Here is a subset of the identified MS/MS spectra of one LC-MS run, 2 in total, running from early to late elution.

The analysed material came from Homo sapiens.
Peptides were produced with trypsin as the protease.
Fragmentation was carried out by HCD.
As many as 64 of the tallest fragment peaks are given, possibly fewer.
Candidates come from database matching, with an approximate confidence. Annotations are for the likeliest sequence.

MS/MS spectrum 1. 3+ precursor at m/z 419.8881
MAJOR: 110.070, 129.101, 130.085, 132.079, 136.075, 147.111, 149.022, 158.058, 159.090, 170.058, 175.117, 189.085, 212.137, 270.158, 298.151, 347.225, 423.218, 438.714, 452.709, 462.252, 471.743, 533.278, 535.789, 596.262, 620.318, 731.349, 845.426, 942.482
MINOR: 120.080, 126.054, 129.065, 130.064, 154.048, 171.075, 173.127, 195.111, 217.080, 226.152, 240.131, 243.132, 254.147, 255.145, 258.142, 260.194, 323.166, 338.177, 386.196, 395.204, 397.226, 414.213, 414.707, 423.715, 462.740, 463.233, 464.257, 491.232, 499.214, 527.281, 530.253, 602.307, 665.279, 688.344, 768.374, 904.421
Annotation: 147.111 -> y1 +K | 260.194 -> y2 +I | 347.225 -> y3 +S | 462.252 -> y4 +D | 620.318 -> y6 +GT | 845.426 -> y8 +PQ | 423.218 -> y8++ | 942.482 -> y9 +P | 471.743 -> y9++ | 535.789 -> y10++ +K | 255.145 -> b4++ | 129.101 -> y1-H2O | 130.085 -> y1-NH3 | 602.307 -> y6-H2O | 731.349 -> y7-NH3 | 414.213 -> y8-H2O++ | 414.707 -> y8-NH3++ | 462.740 -> y9-H2O++ | 463.233 -> y9-NH3++ | 527.281 -> y10-NH3++ | 298.151 -> b2-NH3 | 395.204 -> b3-NH3 | 323.166 -> int(PPQ) | 596.262 -> int(PPQGTD) | 159.090 -> imm. W
Candidates, best first:
  WKPPQGTDSIK selected as M+1: 0.90

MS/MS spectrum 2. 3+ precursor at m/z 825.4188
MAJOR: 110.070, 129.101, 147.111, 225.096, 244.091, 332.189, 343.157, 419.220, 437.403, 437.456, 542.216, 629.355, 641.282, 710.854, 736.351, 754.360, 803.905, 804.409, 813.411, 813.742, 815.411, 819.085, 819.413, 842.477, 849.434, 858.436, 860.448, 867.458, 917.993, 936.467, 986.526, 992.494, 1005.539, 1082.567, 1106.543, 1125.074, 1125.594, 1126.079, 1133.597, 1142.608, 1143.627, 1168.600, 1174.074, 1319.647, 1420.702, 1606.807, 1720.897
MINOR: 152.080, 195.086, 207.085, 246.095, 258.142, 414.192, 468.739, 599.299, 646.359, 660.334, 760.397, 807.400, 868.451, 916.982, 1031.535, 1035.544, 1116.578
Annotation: 147.111 -> y1 +K | 332.189 -> y3 +GQ | 419.220 -> y4 +S | 629.355 -> y6 +PI | 842.477 -> y8 +GR | 1005.539 -> y9 +Y | 1133.597 -> y10 +Q | 1319.647 -> y12 +GE | 660.334 -> y12++ | 1420.702 -> y13 +T | 710.854 -> y13++ | 760.397 -> y14++ +V | 1606.807 -> y15 +S | 803.905 -> y15++ | 860.448 -> y16++ +L | 916.982 -> y17++ +L | 1125.074 -> y21++ | 1168.600 -> y22++ +S | 225.096 -> b2 +HS | 542.216 -> b5 +STE | 641.282 -> b6 +V | 754.360 -> b7 +L | 867.458 -> b8 +L | 129.101 -> y1-H2O | 258.142 -> y2-NH3 | 1116.578 -> y10-NH3 | 207.085 -> b2-H2O | 736.351 -> b7-H2O | 849.434 -> b8-H2O | 936.467 -> b9-H2O | 468.739 -> b9-H2O++ | 1035.544 -> b10-H2O | 819.085 -> prec-H2O+++ | 819.413 -> prec-NH3+++ | 110.070 -> imm. H | 804.409 -> y15++ isotope
Candidates, best first:
  HSSTEVLLSVTGEQYGRPISGQK selected as M+1: 0.90